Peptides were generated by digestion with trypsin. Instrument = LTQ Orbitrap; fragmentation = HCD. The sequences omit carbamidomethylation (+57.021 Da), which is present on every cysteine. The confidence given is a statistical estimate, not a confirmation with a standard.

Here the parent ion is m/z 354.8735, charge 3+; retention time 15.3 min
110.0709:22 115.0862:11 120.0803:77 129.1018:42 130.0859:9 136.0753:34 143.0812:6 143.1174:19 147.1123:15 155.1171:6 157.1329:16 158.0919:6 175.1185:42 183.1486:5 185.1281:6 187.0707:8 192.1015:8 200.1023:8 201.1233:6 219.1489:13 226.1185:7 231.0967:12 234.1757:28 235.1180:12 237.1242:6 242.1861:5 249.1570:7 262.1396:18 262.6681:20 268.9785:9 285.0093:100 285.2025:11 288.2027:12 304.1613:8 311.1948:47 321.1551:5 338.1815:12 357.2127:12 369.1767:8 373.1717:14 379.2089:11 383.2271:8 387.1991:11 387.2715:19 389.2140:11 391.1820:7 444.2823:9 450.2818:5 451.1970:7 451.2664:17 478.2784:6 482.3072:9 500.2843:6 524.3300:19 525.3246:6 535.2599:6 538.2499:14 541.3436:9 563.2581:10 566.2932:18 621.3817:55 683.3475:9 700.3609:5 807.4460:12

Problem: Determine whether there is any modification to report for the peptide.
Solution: None.

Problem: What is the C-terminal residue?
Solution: R, that is, arginine.

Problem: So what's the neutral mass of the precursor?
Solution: 1061.599 Da, the result of (m/z minus 1.00728) times 3.

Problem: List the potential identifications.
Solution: LAAGEPHVIR
Confidence in the match: almost certain, 99%

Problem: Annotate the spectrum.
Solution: 110.0709 [imm(H)] | 157.1329 [a(2)] | 158.0919 [y(1)-NH3] | 175.1185 [y(1)] | 185.1281 [b(2)] | 200.1023 [internal-AAG] | 262.6681 [y(4)(2+)] | 288.2027 [y(2)] | 311.1948 [y(5)(2+)] | 387.2715 [y(3)] | 524.3300 [y(4)] | 621.3817 [y(5)] | 807.4460 [y(7)]

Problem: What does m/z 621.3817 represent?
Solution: m/z 621.3817 represents y(5), namely the last 5 residues (PHVIR), charge 1+.